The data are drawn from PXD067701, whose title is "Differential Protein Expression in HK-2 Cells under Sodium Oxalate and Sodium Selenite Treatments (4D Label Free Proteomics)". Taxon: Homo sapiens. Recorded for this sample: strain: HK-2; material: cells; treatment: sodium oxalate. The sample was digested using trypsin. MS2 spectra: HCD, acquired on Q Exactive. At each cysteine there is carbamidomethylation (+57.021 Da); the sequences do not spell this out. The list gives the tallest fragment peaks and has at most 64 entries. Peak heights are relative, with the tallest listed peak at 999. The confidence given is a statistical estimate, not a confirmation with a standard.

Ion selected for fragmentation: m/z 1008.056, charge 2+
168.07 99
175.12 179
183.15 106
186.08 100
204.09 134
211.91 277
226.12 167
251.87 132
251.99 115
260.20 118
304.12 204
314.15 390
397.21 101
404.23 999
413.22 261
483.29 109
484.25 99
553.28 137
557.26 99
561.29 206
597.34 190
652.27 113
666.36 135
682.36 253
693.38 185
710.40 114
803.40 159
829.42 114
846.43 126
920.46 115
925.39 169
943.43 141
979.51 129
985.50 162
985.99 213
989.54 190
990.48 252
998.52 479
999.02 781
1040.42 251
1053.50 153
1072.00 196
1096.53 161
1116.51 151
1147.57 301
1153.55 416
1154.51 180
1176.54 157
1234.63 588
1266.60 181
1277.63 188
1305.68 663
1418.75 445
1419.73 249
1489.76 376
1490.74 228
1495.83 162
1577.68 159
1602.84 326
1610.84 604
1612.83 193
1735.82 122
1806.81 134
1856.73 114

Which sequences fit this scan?
NAQVLALASGSSIHLYNTR - 0.99

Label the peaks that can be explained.
999.02: p-H2O 2+
1305.68: y12
1234.63: y11
1418.75: y13
314.15: b3
1489.76: y14
1602.84: y15
1147.57: y10
413.22: b4
597.34: b6
693.38: b7-NH3
803.40: y6
553.28: y4
666.36: y5